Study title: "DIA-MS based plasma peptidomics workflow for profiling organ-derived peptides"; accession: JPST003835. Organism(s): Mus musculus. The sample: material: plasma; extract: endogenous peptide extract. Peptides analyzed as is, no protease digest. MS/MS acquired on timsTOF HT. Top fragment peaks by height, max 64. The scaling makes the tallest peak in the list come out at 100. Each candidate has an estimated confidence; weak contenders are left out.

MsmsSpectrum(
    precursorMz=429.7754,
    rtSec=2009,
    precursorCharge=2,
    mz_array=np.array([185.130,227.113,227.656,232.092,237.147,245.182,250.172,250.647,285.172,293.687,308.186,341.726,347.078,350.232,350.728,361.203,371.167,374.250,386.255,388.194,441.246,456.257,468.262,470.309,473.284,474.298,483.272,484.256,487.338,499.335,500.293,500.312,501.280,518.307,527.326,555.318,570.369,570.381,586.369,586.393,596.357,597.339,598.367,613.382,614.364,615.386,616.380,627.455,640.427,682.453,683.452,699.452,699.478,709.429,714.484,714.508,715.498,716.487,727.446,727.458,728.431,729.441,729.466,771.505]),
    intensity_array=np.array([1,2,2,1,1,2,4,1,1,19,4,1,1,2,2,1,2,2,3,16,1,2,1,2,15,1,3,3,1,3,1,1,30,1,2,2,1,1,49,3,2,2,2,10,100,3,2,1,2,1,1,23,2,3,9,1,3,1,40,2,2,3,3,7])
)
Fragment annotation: 232.092: b3 | 245.182: y2 | 371.167: b4-NH3 | 386.255: y7++ | 388.194: b4 | 470.309: internal SRLL | 473.284: a5 | 483.272: b5-H2O | 484.256: b5-NH3 | 501.280: b5 | 586.369: a6 | 596.357: b6-H2O | 597.339: b6-NH3 | 614.364: b6 | 627.455: y5 | 699.452: a7 | 709.429: b7-H2O | 714.484: y6 | 727.446: b7 | 771.505: y7
Leading candidate: SGSRLLLL
Reliability: high
Mods: none
Calculated monoisotopic mass: 857.5335 Da
Bonds covered: 7 of 7
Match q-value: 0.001
Organism: Mus musculus